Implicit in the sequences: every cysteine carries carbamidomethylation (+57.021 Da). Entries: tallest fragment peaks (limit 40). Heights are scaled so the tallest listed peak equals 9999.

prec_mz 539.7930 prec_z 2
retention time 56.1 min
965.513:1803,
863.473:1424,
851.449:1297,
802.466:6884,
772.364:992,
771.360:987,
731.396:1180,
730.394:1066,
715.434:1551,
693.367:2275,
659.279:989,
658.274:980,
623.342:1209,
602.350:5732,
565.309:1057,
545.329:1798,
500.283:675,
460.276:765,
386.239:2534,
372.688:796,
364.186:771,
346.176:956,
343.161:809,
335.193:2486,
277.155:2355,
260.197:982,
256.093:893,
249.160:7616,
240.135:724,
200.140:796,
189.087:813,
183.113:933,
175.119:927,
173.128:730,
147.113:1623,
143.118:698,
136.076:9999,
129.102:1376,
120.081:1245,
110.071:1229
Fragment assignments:
mz,ion
147.113,y1 +K
260.197,y2 +L
460.276,y4 +AE
623.342,y5 +Y
851.449,y7 +DL
343.161,b3 +IND
129.102,y1-H2O
200.140,a2
136.076,immonium Y
Call: INDLYAELK - very high
Molecular formula: C49H79N11O16
Theoretical neutral mass: 1077.5706 Da
Error: +0.8 ppm
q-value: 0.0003
Probable second peptide in the scan: MFQHNIIMVNPAAK/3 at m/z 538.62, with y4 386.239, y5 500.283, b5 658.274, y7 730.394, b6 771.360

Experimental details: Enzyme used for proteolysis: trypsin. Data were collected with HCD fragmentation on Orbitrap Exploris 480.